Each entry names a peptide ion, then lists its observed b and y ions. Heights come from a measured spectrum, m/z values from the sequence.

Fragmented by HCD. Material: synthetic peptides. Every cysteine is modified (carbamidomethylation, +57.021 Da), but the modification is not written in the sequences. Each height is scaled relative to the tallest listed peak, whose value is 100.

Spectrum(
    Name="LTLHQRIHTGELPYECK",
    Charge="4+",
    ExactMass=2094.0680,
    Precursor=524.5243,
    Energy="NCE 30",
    peakList=[(147.113, 2, "y1"), (215.139, 4, "b2"), (307.143, 16, "y2"), (348.655, 42, "y5²⁺"), (429.570, 8, "b11³⁺"), (436.186, 9, "y3"), (465.282, 2, "b4"), (467.265, 1, "b12³⁺"), (500.296, 6, "b8²⁺"), (550.820, 3, "b9²⁺"), (579.331, 8, "b10²⁺"), (589.958, 2, "y14³⁺"), (593.341, 3, "b5"), (599.249, 25, "y4"), (627.653, 2, "y15³⁺"), (643.852, 100, "b11²⁺"), (661.335, 4, "y16³⁺"), (696.302, 44, "y5"), (700.394, 29, "b12²⁺"), (749.442, 2, "b6"), (809.386, 1, "y6"), (862.526, 2, "b7"), (999.585, 1, "b8")]
)

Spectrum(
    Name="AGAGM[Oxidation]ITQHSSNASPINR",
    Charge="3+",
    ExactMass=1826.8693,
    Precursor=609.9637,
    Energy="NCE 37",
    peakList=[(129.066, 56, "b2"), (175.119, 21, "y1"), (200.103, 14, "b3"), (250.153, 23, "y4²⁺"), (257.124, 8, "b4"), (289.162, 6, "y2"), (402.246, 6, "y3"), (404.160, 5, "b5"), (499.299, 100, "y4"), (541.771, 32, "y10²⁺"), (586.331, 52, "y5"), (605.800, 6, "y11²⁺"), (656.324, 27, "y12²⁺"), (657.368, 30, "y6"), (712.866, 23, "y13²⁺"), (771.411, 31, "y7"), (786.383, 5, "y14²⁺"), (814.894, 12, "y15²⁺"), (858.443, 53, "y8"), (945.475, 76, "y9"), (1082.534, 38, "y10"), (1210.592, 6, "y11"), (1311.640, 10, "y12")]
)

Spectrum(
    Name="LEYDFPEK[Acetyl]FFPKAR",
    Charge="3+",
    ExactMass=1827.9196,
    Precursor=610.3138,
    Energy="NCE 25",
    peakList=[(243.134, 28, "b2"), (406.197, 1, "b3"), (468.277, 1, "y7²⁺"), (471.304, 4, "y4"), (521.224, 2, "b4"), (581.324, 42, "y9²⁺"), (618.372, 2, "y5"), (654.859, 28, "y10²⁺"), (668.293, 1, "b5"), (712.372, 22, "y11²⁺"), (765.441, 2, "y6"), (793.904, 100, "y12²⁺"), (858.425, 17, "y13²⁺"), (935.546, 1, "y7"), (1161.641, 4, "y9")]
)

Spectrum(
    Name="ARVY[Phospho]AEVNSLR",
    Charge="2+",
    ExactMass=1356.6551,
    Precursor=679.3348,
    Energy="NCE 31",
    peakList=[(175.119, 97, "y1"), (228.146, 50, "b2"), (288.203, 15, "y2"), (327.214, 12, "b3"), (375.235, 17, "y3"), (489.278, 36, "y4"), (492.221, 2, "b8²⁺"), (535.737, 16, "b9²⁺"), (565.766, 26, "y9²⁺"), (570.244, 10, "b4"), (588.346, 53, "y5"), (641.281, 9, "b5"), (643.816, 32, "y10²⁺"), (717.389, 23, "y6"), (770.323, 52, "b6"), (788.426, 29, "y7"), (869.392, 36, "b7"), (983.435, 33, "b8"), (1031.456, 44, "y8"), (1070.467, 20, "b9"), (1130.524, 100, "y9"), (1183.551, 12, "b10")]
)

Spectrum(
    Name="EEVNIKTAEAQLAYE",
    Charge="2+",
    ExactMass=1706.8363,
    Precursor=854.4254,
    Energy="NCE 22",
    peakList=[(148.060, 7, "y1"), (259.092, 9, "b2"), (311.124, 100, "y2"), (358.161, 6, "b3"), (382.161, 20, "y3"), (472.204, 7, "b4"), (495.245, 16, "y4"), (585.288, 22, "b5"), (607.307, 48, "b11²⁺"), (623.304, 8, "y5"), (663.849, 64, "b12²⁺"), (694.341, 6, "y6"), (699.367, 85, "b13²⁺"), (713.383, 2, "b6"), (725.383, 3, "y13²⁺"), (780.899, 20, "b14²⁺"), (814.430, 5, "b7"), (823.383, 2, "y7"), (885.468, 6, "b8"), (995.468, 2, "y9"), (1014.510, 9, "b9"), (1085.547, 9, "b10"), (1123.563, 9, "y10"), (1213.606, 15, "b11"), (1236.647, 2, "y11"), (1326.690, 16, "b12"), (1350.690, 4, "y12"), (1397.727, 32, "b13")]
)

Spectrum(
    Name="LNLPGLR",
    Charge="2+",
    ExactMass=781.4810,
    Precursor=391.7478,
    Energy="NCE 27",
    peakList=[(175.119, 5, "y1"), (221.642, 8, "y4²⁺"), (228.134, 63, "b2"), (278.184, 3, "y5²⁺"), (341.218, 4, "b3"), (345.224, 11, "y3"), (442.277, 100, "y4"), (555.361, 35, "y5"), (669.404, 23, "y6")]
)

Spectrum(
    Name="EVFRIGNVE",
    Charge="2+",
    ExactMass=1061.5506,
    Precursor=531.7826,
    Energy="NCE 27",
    peakList=[(148.060, 73, "y1"), (229.118, 24, "b2"), (247.129, 32, "y2"), (408.722, 10, "b7²⁺"), (687.378, 26, "y6"), (702.393, 9, "b6"), (816.436, 76, "b7"), (834.447, 100, "y7"), (915.505, 44, "b8")]
)

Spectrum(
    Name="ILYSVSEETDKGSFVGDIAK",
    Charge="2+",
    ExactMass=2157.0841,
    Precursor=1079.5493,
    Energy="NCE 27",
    peakList=[(147.113, 9, "y1"), (218.150, 24, "y2"), (227.175, 22, "b2"), (331.234, 20, "y3"), (477.271, 13, "b4"), (503.282, 22, "y5"), (576.339, 7, "b5"), (602.351, 11, "y6"), (749.419, 9, "y7"), (791.883, 12, "y15²⁺"), (841.418, 16, "y16²⁺"), (884.934, 44, "y17²⁺"), (893.473, 29, "y9"), (914.436, 13, "b17²⁺"), (921.456, 10, "b8"), (966.465, 100, "y18²⁺"), (1021.568, 32, "y10"), (1022.504, 10, "b9"), (1023.007, 25, "y19²⁺"), (1136.595, 17, "y11"), (1137.531, 8, "b10"), (1237.642, 24, "y12"), (1366.685, 27, "y13"), (1495.728, 17, "y14"), (1582.760, 56, "y15"), (1655.816, 9, "b15"), (1681.828, 11, "y16"), (1768.860, 12, "y17"), (1827.865, 28, "b17")]
)

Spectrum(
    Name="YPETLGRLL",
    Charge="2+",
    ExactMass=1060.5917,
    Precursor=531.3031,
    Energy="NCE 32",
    peakList=[(132.102, 4, "y1"), (245.186, 2, "y2"), (261.123, 12, "b2"), (286.200, 1, "y5²⁺"), (390.166, 6, "b3"), (401.287, 2, "y3"), (409.214, 2, "b7²⁺"), (449.771, 100, "y8²⁺"), (458.309, 26, "y4"), (465.756, 1, "b8²⁺"), (491.214, 4, "b4"), (571.393, 23, "y5"), (672.440, 69, "y6"), (801.483, 70, "y7"), (817.420, 1, "b7"), (898.536, 32, "y8")]
)